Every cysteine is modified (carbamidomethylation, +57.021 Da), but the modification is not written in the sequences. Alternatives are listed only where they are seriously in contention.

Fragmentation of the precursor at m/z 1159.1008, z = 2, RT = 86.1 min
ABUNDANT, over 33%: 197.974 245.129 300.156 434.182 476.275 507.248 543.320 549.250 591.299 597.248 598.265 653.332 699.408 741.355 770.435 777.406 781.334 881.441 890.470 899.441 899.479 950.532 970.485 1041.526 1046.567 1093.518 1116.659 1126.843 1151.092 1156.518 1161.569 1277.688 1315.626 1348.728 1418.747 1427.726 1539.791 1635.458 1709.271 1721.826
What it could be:
1) IN(+0.98)AINAATEAACLILSVDETVK: fairly high
Formula: C99H169N25O36S; Matched intensity: 32%; Bond coverage: 9 of 21; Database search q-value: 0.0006; Measured neutral mass: 2316.187 Da; Order not shown by the fragments: I1-A3, I4-E9, S16-V17, E19-K22
Assigned peaks:
b3: 300.16
y4: 476.28
y5: 591.30
y7: 777.41
b9-H2O: 881.44
y8: 890.47
b9: 899.44
b10: 970.49
b11: 1041.53
y10: 1116.66
y13: 1418.75
b14: 1427.73

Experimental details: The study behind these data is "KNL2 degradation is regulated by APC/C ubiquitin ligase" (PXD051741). Material from Arabidopsis thaliana was analysed. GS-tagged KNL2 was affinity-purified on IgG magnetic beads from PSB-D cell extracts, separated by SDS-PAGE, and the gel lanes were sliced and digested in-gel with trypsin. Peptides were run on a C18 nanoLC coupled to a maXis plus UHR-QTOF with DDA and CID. The sample: extract: IgG bead affinity purification, in-gel tryptic digest. Proteins were subjected to digestion with trypsin. Acquisition instrument: maXis.